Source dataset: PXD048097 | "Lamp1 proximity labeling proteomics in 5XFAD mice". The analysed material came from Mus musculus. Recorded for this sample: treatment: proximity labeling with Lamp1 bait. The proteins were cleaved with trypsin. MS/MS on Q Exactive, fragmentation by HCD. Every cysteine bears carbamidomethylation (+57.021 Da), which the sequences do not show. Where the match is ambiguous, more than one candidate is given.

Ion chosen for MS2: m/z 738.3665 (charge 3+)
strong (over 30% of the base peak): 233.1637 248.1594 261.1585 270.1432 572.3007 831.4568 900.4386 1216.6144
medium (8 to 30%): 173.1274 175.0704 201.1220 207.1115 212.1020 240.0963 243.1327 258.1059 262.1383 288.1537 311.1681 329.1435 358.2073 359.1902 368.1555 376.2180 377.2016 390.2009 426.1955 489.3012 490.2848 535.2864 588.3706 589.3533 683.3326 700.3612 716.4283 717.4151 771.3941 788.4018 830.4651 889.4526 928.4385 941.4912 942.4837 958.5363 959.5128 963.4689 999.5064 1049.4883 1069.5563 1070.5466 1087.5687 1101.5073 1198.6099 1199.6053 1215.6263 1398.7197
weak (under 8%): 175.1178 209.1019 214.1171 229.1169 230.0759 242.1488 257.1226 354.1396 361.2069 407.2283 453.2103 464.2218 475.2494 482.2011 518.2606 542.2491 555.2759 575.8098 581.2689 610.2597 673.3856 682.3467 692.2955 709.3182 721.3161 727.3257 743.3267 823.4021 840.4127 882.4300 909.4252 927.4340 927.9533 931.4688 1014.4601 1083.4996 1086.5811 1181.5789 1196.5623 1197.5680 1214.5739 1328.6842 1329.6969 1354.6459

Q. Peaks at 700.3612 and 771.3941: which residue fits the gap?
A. Peak-to-peak difference 71.0329; matches alanine (A), residue mass 71.0371.

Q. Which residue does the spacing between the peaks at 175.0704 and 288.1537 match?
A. That is a gap of 113.0833, so it matches leucine or isoleucine (L/I) (residue mass 113.0841).

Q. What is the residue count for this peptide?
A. Number of residues: 21.

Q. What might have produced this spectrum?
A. SSLATM(ox)AHAQSLVEAQPNVDK
P(correct): 0.99

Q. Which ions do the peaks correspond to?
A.
175.07	b_2
262.14	y_2
270.14	b_3-H2O
288.15	b_3
311.17	int. PNV
329.14	int. EAQ
359.19	b_4
361.21	y_3
426.20	int. EAQP
475.25	y_4
542.25	b_11-H2O²⁺
555.28	y_5-NH3
572.30	y_5
682.35	y_6-H2O
683.33	y_6-NH3
700.36	y_6
771.39	y_7
882.43	y_8-H2O
900.44	y_8
927.95	y_17²⁺
931.47	y_18-CH4SO²⁺
963.47	y_18²⁺
999.51	y_9
1014.46	b_10
1196.56	b_12-H2O
1197.57	b_12-H2O 13C
1214.57	b_12
1398.72	y_13
Likely co-fragmented peptide: FLEQQNQVLETK, charge 2, m/z 738.89; its peaks: y_2 248.16, b_2 261.16, y_3 377.20, b_3 390.20, y_4 490.28, b_4 518.26, y_5 589.35, y_6 717.42, y_7 831.46, y_8 959.51, y_9 1087.57, y_10 1216.61, y_11 1329.70